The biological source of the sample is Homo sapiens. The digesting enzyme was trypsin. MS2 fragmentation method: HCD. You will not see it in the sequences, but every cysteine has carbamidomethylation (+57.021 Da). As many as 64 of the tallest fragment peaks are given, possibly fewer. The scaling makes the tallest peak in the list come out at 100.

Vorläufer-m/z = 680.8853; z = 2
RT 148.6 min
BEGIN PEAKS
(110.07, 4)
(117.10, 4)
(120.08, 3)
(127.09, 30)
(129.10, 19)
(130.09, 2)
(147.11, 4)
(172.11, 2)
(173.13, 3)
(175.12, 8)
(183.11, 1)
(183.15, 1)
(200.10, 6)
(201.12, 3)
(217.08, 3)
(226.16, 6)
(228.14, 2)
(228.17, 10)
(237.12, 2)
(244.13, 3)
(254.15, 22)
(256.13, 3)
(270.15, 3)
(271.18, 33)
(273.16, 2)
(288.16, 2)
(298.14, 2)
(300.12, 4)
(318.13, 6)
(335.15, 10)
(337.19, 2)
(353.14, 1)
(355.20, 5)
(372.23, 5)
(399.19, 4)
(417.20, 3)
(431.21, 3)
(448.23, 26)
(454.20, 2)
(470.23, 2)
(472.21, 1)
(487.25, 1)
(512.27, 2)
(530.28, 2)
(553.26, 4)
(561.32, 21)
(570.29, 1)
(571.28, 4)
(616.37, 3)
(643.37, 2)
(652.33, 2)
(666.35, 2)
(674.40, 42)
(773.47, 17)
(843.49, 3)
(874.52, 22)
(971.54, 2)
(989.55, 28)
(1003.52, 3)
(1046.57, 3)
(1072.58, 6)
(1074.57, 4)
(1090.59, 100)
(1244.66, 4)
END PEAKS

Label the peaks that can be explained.
175.12 [y(1)] | 335.15 [y(2)] | 448.23 [y(3)] | 561.32 [y(4)] | 674.40 [y(5)] | 773.47 [y(6)] | 874.52 [y(7)] | 989.55 [y(8)] | 1090.59 [y(9)] | 271.18 [b(2)] | 372.23 [b(3)] | 487.25 [b(4)] | 318.13 [y(2)-NH3] | 431.21 [y(3)-NH3] | 971.54 [y(8)-H2O] | 1072.58 [y(9)-H2O] | 254.15 [b(2)-NH3] | 355.20 [b(3)-NH3] | 470.23 [b(4)-NH3] | 570.29 [b(5)-H2O] | 571.28 [b(5)-NH3] | 173.13 [int TV-CO] | 183.11 [int TV-H2O] | 201.12 [int TV] | 217.08 [int TD] | 417.20 [int TDTV]

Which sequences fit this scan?
[+43.0058]-VKTDTVLILCR (confidence 0.95)
Probable co-eluting peptide: SSLACNIALDAVK [z=2] - 147.11 [y(1)] | 288.16 [b(3)] | 616.37 [y(6)] | 843.49 [y(8)] | 1003.52 [y(9)]